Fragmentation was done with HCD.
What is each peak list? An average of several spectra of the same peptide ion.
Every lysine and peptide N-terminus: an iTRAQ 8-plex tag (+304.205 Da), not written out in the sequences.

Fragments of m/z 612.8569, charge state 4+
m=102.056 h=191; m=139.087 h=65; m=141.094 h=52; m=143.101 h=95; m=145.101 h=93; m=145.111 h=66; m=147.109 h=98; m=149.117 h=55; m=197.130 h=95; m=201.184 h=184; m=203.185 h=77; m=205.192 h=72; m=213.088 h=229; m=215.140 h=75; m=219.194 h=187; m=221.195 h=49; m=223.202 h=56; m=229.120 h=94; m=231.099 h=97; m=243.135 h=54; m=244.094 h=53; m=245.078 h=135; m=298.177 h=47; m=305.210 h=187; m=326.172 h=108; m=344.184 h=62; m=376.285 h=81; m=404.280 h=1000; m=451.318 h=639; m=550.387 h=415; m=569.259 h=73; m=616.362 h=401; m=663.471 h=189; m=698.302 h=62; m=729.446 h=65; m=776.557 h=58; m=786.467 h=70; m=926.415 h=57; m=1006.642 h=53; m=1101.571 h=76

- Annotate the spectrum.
  y1 +K (451.318), y2 +V (550.387), y3 +L (663.471), y4 +I (776.557), y6 +TE (1006.642), b1 +V (404.280), b3 +PD (616.362), b4 +I (729.446), b5 +G (786.467), b8 +ADE (1101.571), a1 (376.285), internal-IT-H2O (197.130), internal-PD (213.088), internal-IT (215.140), internal-DI (229.120), internal-TE (231.099), internal-EI (243.135), internal-GAD (244.094), internal-DE (245.078), internal-PDI (326.172), internal-EIT (344.184), internal-PDIGAD (569.259), imm E (102.056), cleaved tag (305.210)

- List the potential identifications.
  VPDIGADEVEITEILVK
Estimated confidence: 99%